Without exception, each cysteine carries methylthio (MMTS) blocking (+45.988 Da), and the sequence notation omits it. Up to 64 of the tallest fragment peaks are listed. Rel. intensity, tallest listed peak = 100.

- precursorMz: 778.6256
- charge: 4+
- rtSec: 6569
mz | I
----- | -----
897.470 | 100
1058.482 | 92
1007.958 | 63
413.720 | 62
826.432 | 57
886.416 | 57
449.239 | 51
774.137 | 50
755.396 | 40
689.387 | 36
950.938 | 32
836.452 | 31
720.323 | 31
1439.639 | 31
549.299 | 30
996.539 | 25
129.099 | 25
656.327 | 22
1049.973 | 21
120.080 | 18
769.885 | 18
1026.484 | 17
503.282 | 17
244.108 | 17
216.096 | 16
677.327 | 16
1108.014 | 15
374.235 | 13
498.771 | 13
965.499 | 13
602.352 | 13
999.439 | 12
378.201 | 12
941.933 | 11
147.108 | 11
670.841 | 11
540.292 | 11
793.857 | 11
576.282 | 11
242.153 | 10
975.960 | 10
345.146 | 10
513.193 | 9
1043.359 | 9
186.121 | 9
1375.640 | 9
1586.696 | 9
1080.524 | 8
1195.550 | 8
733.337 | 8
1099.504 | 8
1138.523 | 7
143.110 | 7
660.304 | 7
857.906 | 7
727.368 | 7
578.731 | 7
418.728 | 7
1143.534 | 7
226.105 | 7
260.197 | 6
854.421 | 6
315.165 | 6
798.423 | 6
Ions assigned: 897.47 (b9); 1058.48 (y18++); 1007.96 (y17++); 413.72 (b8++); 826.43 (b8); 886.42 (y15++); 449.24 (b9++); 755.40 (b7); 689.39 (y6); 950.94 (y16++); 836.45 (y7); 720.32 (y12++); 1439.64 (y12); 549.30 (b11++); 996.54 (b10); 656.33 (b6); 1049.97 (y18-NH3++); 120.08 (imm. F); 1026.48 (y18-CH4SO++); 503.28 (y4); 216.10 (TN internal); 1108.01 (y19++); 498.77 (b10++); 965.50 (y8); 602.35 (y5); 999.44 (y17-NH3++); 378.20 (b7++); 941.93 (y16-H2O++); 670.84 (b13++); 540.29 (b11-H2O++); 793.86 (y13++); 975.96 (y17-CH4SO++); 1375.64 (y12-CH4SO); 1586.70 (y13); 1080.52 (y9); 1195.55 (y10); 1099.50 (y19-NH3++); 1138.52 (b21++); 857.91 (y14++); 418.73 (y7++); 1143.53 (y20++); 260.20 (y2); 854.42 (y15-CH4SO++); 315.17 (VTN internal)
Best match: DSDKPIVAAVTNEGKFPM(ox)DDEFSVENLK [secure, 99%]
Elemental formula: C135H211N33O49S; Calculated mass: 3110.4754 Da; Share of listed intensity explained: 81%; Bond coverage: 19 of 27; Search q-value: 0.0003; Taxon: Heligmosomoides polygyrus; Neutral mass: 3110.473 Da

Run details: The analysed material came from Heligmosomoides polygyrus bakeri. Conditions of this sample: material: excretory-secretory products; time: L4 stage (6 days post infection). Protease: trypsin. Instrument used: LTQ Orbitrap Elite.